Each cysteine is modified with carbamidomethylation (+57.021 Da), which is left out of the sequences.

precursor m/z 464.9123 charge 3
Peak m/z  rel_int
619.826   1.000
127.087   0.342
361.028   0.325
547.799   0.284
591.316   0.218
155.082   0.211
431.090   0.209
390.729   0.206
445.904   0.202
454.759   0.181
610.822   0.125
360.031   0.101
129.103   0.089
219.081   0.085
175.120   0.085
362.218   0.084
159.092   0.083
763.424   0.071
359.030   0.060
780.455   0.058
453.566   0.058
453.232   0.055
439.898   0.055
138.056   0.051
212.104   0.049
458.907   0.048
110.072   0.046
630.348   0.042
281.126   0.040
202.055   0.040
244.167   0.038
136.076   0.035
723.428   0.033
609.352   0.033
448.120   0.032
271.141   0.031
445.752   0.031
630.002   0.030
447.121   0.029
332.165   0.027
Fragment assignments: 127.087 = a2, 155.082 = b2, 159.092 = imm W, 212.104 = b3, 281.126 = b4-18, 362.218 = y6^2, 390.729 = y7^2, 445.752 = y8-18^2, 445.904 = y12^3, 454.759 = y8^2, 458.907 = p-18^3, 547.799 = y9^2, 591.316 = y10^2, 609.352 = y5-17, 610.822 = y11-18^2, 619.826 = y11^2, 723.428 = y6, 763.424 = y7-17, 780.455 = y7
Peptide: GPGSWQGPPPRRT - firm
Modifications: none
Molecular formula: C61H93N21O17
Precursor error: +6.6 ppm
Intensity explained: 68%
Backbone bonds with an ion: 7 of 12
Species: Homo sapiens
Measured neutral mass: 1391.715 Da

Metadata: The sample was sourced from Homo sapiens. The experiment used HCD for fragmentation.